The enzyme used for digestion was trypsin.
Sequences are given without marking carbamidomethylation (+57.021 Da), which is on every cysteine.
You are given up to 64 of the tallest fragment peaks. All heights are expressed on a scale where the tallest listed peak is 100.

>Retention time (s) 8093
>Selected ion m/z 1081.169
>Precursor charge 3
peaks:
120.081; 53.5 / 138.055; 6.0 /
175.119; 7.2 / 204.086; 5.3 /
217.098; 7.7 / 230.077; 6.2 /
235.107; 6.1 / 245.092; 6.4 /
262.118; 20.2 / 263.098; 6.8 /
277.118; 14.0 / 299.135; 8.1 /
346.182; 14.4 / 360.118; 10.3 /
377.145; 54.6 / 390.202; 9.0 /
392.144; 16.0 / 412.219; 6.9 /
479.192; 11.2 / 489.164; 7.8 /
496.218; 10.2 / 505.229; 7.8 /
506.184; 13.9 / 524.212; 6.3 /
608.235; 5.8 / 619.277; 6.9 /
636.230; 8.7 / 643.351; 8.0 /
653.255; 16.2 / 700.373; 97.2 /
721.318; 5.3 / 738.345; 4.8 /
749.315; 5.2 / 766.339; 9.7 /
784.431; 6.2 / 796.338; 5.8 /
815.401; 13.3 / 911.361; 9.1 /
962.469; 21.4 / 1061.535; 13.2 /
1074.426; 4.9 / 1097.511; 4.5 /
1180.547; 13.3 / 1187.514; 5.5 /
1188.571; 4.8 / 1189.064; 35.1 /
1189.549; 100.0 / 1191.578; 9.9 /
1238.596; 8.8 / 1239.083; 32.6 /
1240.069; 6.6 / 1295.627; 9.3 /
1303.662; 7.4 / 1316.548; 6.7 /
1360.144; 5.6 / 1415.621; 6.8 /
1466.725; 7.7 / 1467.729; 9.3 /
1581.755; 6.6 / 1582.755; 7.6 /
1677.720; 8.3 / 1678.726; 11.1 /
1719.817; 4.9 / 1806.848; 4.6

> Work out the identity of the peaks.
imm(F) 120.081 | y1 175.119 | internal ND 230.077 | b2-NH3 245.092 | b2 262.118 | internal FE 277.118 | internal PSN 299.135 | y3 346.182 | b3-NH3 360.118 | b3 377.145 | internal FEI 390.202 | internal DFE 392.144 | internal PSNL 412.219 | a4 496.218 | internal DFEI 505.229 | internal NDFE 506.184 | b4 524.212 | b5-NH3 636.230 | y6 643.351 | b5 653.255 | y7 700.373 | a6 738.345 | b6-NH3 749.315 | b6 766.339 | y8 815.401 | b8 962.469 | y10 1061.535 | y12 1303.662 | y13 1466.725 | y13 isotope 1467.729 | y14 1581.755 | y14 isotope 1582.755

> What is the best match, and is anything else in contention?
FNDFEIVPSNLCSHDYLEVFDGPSIGNR - almost certain